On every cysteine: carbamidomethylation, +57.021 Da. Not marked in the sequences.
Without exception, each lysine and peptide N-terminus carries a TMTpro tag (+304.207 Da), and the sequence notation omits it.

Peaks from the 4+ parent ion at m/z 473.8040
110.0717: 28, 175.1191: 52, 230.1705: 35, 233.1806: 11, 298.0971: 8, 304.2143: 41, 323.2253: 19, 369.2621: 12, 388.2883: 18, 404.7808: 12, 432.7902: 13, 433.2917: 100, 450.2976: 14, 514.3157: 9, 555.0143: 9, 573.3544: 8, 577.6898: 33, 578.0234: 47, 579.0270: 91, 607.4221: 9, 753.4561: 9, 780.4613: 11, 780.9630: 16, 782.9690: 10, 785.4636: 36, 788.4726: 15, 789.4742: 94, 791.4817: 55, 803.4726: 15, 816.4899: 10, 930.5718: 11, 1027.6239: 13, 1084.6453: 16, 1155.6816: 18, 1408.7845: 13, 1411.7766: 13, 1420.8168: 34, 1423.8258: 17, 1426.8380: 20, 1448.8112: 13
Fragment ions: y1 (175.1191), y2^2+ (304.2143), b1^2+ (369.2621), b2^2+ (404.7808), b3^2+ (433.2917), y6^2+ (514.3157), y2 (607.4221), y4-NH3 (816.4899), y5 (930.5718), y6 (1027.6239), y7 (1084.6453), y8 (1155.6816)
Possible identities:
1. KAGPPPEKR [99%]
Chemical formula: C67[13C]21H149N17[15N]6O21; Calculated mass: 1891.1825 Da; Mass error: +2.3 ppm; Matched intensity: 30%; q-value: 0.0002; From protein: Heterogeneous nuclear ribonucleoprotein U-like protein 1 (HNRNPUL1, Q9BUJ2); Protein positions: 600-608

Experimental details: Sample details: organism: Homo sapiens; influenza A virus; strain: A549; material: cells; fraction: F14. Peptides were produced with trypsin as the protease. Fragmented using HCD.